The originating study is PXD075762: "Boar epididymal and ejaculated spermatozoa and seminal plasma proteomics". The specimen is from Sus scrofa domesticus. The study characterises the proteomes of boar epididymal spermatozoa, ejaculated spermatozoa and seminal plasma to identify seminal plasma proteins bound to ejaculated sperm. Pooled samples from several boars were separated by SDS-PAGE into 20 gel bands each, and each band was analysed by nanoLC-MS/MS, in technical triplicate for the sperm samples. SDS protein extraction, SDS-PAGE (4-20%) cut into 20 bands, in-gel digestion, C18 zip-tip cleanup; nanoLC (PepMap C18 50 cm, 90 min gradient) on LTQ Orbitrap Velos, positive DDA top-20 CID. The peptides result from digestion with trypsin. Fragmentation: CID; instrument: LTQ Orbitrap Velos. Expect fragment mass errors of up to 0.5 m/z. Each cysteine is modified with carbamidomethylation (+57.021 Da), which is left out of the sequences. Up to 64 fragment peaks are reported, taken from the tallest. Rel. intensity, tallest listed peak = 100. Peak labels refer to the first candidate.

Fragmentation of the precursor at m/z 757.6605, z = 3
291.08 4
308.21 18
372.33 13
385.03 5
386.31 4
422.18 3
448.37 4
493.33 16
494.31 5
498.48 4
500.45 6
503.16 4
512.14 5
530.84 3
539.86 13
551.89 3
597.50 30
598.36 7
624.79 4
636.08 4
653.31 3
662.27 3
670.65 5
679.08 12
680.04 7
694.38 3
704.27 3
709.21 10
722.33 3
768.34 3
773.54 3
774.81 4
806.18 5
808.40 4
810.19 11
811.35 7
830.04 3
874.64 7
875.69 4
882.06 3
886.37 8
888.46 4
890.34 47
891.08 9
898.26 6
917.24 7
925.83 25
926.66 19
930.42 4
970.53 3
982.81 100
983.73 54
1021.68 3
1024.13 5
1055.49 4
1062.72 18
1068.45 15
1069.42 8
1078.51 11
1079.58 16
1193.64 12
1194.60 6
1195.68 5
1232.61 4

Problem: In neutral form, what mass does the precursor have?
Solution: 2269.960 Da, i.e. (m/z − 1.00728) × 3.

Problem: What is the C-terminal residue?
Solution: Lysine [K].

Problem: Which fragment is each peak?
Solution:
372.33  y3 +PQK
500.45  y4 +K
773.54  y6 +CL
874.64  y7 +T
1021.68  y8 +F
539.86  y9^2 +G
679.08  y11^2 +YD
810.19  y13^2 +DF
890.34  y14^2 +C
925.83  y15^2 +A
982.81  y16^2 +N
1062.72  y17^2 +C
308.21  b2 +FC
422.18  b3 +N
493.33  b4 +A
653.31  b5 +C
768.34  b6 +D
830.04  b13^2
597.50  y10^2 or b9^2
1078.51  b8 or y9
1193.64  y10 or b9
494.31  b4 M+1
875.69  y7 M+1

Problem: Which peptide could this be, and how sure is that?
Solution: FCNACDFYDGFTCLKPQK
Posterior probability: 99%